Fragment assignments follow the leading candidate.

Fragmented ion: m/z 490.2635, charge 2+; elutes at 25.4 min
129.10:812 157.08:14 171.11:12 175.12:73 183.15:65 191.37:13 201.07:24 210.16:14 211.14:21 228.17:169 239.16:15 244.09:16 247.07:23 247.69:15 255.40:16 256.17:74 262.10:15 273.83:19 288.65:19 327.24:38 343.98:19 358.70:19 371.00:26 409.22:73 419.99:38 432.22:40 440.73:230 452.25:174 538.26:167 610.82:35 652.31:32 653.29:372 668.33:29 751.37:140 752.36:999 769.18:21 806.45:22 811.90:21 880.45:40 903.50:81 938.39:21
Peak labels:
  175.12 y1+ +R
  409.22 y3+ +AY
  538.26 y4+ +E
  653.29 y5+ +N(+0.98)
  752.36 y6+ +V
  880.45 y7+ +K
  440.73 y7++
  228.17 b2+ +VK
  327.24 b3+ +V
  432.22 y7-NH3++
  210.16 b2-H2O+
  211.14 b2-NH3+
Best candidate: VKVN(+0.98)EAYR (0.99)
Modifications: deamidation on N4
Elemental formula: C43H70N12O14
Precursor error: -1.0 ppm
Observed mass: 978.512 Da

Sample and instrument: Biological source: Homo sapiens. Proteolysis: trypsin. Fragmentation was done with HCD.